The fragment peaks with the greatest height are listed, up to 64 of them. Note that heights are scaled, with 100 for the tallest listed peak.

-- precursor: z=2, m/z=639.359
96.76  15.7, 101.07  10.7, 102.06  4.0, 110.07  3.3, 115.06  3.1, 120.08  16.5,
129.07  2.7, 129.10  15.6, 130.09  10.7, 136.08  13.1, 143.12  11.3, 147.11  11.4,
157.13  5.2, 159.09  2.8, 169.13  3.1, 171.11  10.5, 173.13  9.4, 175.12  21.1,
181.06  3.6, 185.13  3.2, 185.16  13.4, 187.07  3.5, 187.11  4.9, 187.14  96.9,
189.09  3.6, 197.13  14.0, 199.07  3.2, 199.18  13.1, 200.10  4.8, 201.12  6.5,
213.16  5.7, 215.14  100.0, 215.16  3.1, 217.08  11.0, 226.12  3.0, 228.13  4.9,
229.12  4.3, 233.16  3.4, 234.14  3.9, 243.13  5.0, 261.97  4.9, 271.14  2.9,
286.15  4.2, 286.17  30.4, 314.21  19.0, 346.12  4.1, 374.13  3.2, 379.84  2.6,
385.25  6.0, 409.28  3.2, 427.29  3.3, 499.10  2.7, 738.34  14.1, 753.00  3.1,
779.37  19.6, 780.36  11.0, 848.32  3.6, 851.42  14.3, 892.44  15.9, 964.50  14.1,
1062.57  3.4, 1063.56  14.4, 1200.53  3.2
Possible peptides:
* TLVLLDNFNTK, 0.99
PTMs: none; Formula: C58H96N14O18; Calculated monoisotopic mass: 1276.7027 Da; Share of listed intensity explained: 55%; Bond coverage: 5 of 10; Source protein: Dolichyl-diphosphooligosaccharide--protein glycosyltransferase 48 kDa subunit (TRIADDRAFT_37905, B3S0A3)
Interpreted peaks: [(215.14, "b2"), (187.14, "a2"), (314.21, "b3"), (120.08, "imm. F"), (129.10, "y1-H2O"), (1063.56, "y9"), (851.42, "y7"), (964.50, "y8"), (738.34, "y6"), (197.13, "b2-H2O"), (185.16, "int(LV-CO)"), (147.11, "y1"), (130.09, "y1-NH3"), (201.12, "int(LD-CO)"), (213.16, "int(LV)"), (229.12, "int(LD)"), (427.29, "b4"), (409.28, "b4-H2O")]

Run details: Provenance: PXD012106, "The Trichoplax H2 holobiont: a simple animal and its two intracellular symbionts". The sample material stems from Trichoplax sp. H2. Sample details: material: whole animals. Proteolysis: trypsin. Fragmentation was carried out by HCD, with Q Exactive as the instrument.